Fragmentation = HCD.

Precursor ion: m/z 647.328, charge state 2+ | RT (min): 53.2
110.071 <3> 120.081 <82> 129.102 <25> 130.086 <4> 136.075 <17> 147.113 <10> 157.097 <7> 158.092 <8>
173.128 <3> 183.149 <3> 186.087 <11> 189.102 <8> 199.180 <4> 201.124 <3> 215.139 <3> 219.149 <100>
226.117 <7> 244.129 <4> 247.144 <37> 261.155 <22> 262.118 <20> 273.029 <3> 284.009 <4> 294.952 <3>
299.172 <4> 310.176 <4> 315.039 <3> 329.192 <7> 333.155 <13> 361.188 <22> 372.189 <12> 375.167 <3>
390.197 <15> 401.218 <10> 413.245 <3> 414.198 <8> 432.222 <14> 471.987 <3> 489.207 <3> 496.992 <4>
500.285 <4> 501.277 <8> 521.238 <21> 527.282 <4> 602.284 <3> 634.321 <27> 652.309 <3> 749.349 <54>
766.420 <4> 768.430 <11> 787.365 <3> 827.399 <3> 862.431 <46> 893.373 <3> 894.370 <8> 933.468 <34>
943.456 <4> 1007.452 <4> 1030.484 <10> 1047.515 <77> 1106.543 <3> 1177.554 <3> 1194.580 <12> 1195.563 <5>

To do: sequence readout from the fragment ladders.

The neutral mass of the precursor (m/z 647.328, 2+) is 1292.641 Da.

Series: y; read from: C-terminus; start: water plus a proton (19.018):
y1 147.113: +128.095 = K
y2 261.155: +114.042 = N
y3 390.197: +129.042 = E
y4 521.238: +131.041 = M
y5 634.321: +113.083 = L/I
y6 749.349: +115.028 = D
y7 862.431: +113.082 = L/I
y8 933.468: +71.037 = A
y9 1047.515: +114.047 = N
y10 1194.580: +147.065 = F
Gap between the last y ion and the whole peptide (MH+): 99.07 = V

We read the b series from the N-terminus, starting from a proton (1.007):
b2 247.144: +246.137 = maybe F + V; order not shown
b3 361.188: +114.044 = N
b4 432.222: +71.034 = A

Match = VFNALDLMENK, mass (calc.) = 1292.643 Da. Note that the steps do not separate L from I.

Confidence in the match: 0.99
What each peak is: 219.149 a(2); 120.081 immonium F; 1047.515 y(9); 749.349 y(6); 862.431 y(7); 247.144 b(2); 933.468 y(8); 634.321 y(5); 129.102 y(1)-H2O; 261.155 y(2); 361.188 b(3); 521.238 y(4); 262.118 internal FN; 390.197 y(3); 432.222 b(4); 333.155 internal FNA; 372.189 y(3)-H2O; 1194.580 y(10); 186.087 internal NA; 1030.484 y(9)-NH3; 147.113 y(1); 158.092 internal NA-CO; 414.198 internal NALD; 244.129 y(2)-NH3; 130.086 y(1)-NH3; 299.172 internal NAL; 1177.554 y(10)-NH3